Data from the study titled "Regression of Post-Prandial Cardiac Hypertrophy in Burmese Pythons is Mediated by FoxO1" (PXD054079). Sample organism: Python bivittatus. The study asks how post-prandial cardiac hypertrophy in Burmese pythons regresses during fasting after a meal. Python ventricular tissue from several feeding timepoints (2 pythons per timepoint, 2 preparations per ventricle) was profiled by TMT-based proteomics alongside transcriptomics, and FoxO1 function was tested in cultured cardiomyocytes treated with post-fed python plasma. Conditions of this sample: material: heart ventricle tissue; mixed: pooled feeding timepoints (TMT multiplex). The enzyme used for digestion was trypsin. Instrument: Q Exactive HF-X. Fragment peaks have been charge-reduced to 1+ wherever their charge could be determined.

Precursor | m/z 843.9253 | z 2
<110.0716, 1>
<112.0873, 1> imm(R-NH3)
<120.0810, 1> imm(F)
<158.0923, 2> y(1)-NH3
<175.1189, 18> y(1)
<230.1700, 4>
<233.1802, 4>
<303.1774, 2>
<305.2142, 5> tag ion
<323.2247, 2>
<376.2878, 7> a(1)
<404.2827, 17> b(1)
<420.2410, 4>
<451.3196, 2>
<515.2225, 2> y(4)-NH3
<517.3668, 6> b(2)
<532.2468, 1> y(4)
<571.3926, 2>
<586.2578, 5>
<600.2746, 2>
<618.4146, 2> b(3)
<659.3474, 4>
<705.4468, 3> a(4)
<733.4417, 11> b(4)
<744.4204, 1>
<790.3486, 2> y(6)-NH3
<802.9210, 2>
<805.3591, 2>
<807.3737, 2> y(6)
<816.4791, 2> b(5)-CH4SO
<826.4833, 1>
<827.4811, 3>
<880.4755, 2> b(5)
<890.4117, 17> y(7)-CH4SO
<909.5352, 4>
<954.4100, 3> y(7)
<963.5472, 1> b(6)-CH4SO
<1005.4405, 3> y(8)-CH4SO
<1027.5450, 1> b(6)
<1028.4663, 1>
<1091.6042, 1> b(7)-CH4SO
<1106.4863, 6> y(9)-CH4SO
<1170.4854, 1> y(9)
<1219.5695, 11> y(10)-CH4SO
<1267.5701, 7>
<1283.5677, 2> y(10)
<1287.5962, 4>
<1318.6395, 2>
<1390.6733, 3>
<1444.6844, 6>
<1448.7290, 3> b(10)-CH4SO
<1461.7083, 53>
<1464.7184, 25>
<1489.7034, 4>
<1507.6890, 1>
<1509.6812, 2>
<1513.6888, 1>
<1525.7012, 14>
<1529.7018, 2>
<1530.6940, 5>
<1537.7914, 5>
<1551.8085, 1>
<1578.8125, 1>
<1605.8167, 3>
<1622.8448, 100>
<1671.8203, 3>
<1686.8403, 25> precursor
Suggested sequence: (tmtpro)-VITDM(ox)FQNQDR
ID confidence: almost certain, 99%
Alternatives: n/a
PTMs: a TMTpro tag on the N-terminus and oxidation on M5
Formula: C65[13C]7H116N18[15N]2O24S
Monoisotopic mass: 1685.8368 Da
Mass error: -0.4 ppm
Backbone bonds with an ion: 8 of 10
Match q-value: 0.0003
Precursor neutral mass: 1685.836 Da
Order not fixed by the main ion series: N8-D10